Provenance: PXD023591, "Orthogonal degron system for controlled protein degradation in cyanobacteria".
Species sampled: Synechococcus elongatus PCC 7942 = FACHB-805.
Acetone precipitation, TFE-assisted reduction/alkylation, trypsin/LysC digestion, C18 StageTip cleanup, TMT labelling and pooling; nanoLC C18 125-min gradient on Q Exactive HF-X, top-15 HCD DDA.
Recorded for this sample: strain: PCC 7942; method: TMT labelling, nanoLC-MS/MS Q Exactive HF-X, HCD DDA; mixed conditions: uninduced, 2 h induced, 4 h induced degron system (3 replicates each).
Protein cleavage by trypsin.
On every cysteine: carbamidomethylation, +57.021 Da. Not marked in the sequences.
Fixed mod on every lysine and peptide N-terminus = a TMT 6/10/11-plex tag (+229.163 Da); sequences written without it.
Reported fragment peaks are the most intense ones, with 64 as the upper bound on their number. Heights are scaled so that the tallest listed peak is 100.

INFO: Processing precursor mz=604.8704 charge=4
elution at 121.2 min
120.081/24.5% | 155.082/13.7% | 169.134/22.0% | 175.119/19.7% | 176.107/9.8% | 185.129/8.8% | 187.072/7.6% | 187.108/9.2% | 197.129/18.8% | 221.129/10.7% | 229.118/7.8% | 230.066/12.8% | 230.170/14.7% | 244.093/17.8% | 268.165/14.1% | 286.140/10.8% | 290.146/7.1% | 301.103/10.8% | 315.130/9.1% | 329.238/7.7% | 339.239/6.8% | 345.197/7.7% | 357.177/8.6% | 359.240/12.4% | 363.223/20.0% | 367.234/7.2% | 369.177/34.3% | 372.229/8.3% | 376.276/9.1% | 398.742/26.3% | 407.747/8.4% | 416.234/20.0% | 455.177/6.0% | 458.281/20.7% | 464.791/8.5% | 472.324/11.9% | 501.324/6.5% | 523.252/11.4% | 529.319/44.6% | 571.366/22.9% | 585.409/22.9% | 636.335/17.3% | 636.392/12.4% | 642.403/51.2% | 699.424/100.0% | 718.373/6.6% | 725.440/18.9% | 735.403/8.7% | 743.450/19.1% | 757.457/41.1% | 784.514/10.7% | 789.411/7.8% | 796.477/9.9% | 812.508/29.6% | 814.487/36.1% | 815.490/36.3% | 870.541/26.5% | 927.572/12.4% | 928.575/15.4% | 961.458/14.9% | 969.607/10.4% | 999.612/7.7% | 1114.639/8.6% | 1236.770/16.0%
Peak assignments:
175.119	y1+ +R
359.240	y3+ +AL
472.324	y4+ +I
585.409	y5+ +L
757.457	y7+ +GD
870.541	y8+ +L
969.607	y9+ +V
1236.770	y12+ +PGL
329.238	b1+ +V
458.281	b2+ +E
571.366	b3+ +L
642.403	b4+ +A
699.424	b5+ +G
812.508	b6+ +I
784.514	a6+
268.165	internal GIP
286.140	internal LGD
367.234	internal GIPV
369.177	internal PVGD
523.252	internal PVGDPG
230.170	whole tag
Best match: VELAGIPVGDPGLVLGDLIALR
Confidence in the match: fairly confident
Lower-ranked matches: nothing close
Modified residues: only the fixed ones; Chemical formula: C108[13C]4H191N26[15N]O31; Calculated monoisotopic mass: 2415.4304 Da; Mass error: +9.1 ppm; From protein: Putative OxPP cycle protein OpcA (opcA, Q54709); Position in protein: 344-365; Neutral mass: 2415.452 Da